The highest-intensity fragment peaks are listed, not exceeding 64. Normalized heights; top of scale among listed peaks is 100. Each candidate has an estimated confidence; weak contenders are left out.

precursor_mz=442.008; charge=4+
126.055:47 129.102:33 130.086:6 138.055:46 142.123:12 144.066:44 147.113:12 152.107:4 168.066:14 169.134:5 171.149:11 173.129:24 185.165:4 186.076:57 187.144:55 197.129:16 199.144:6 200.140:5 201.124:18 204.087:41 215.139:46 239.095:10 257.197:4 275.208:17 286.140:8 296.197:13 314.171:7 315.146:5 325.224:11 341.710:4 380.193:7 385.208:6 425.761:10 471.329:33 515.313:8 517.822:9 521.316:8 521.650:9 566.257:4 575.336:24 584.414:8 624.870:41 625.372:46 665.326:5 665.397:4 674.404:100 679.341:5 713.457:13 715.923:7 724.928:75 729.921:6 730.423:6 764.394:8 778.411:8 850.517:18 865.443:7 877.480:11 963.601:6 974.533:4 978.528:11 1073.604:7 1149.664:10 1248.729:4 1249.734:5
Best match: IT[+203.0794]VVDALHEIPVKK, very likely, 90%
Mods: O-linked sugar of composition HexNAc1 on T2
Monoisotopic mass: 1764.0033 Da
Intensity explained: 85%
Bond coverage: 12 of 13
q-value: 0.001
Protein: Insulin-like growth factor-binding protein 7 (IGFBP7, Q16270)
Taxon: Homo sapiens
Precursor neutral mass: 1764.003 Da
Order not shown by the fragments: P11-V12
Peak identities: 129.10 -> y1-H2O+; 130.09 -> y1-NH3+; 138.06 -> HexNAc fragment oxonium; 144.07 -> HexNAc fragment oxonium; 147.11 -> y1+; 168.07 -> HexNAc-2H2O oxonium; 171.15 -> internal VV-CO; 173.13 -> internal TV-CO; 186.08 -> HexNAc-H2O oxonium; 187.14 -> a2+; 197.13 -> b2-H2O+; 199.14 -> internal VV; 201.12 -> internal TV; 204.09 -> HexNAc oxonium; 215.14 -> b2+; 257.20 -> y2-H2O+; 275.21 -> y2+; 286.14 -> internal VDA; 296.20 -> b3-H2O+; 314.17 -> internal VVD; 325.22 -> internal PVK; 380.19 -> internal LHE; 385.21 -> internal VVDA; 425.76 -> y7++; 471.33 -> y4+; 517.82 -> y9++; 521.32 -> Y0+++; 521.65 -> Y0+++ iso1; 575.34 -> y10++; 584.41 -> y5+; 624.87 -> y11++; 625.37 -> y11++ iso1; 665.40 -> y12-H2O++; 674.40 -> y12++; 713.46 -> y6+; 715.92 -> y13-H2O++; 724.93 -> y13++; 850.52 -> y7+; 963.60 -> y8+; 978.53 -> b9+; 1073.60 -> b10-H2O+; 1149.66 -> y10+; 1248.73 -> y11+; 1249.73 -> y11+ iso1

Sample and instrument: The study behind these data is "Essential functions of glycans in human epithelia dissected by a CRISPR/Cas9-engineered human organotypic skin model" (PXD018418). Taxonomy: Homo sapiens. Sample conditions: run type: fraction series; strain: N/TERT-1 keratinocytes; material: cells; medium: Keratinocyte Serum-free Medium; extract: Jacalin LWAC O-GalNAc glycopeptide enrichment after neuraminidase; fraction: high pH fraction 3. Protease used: trypsin. The instrument used was Orbitrap Fusion Lumos.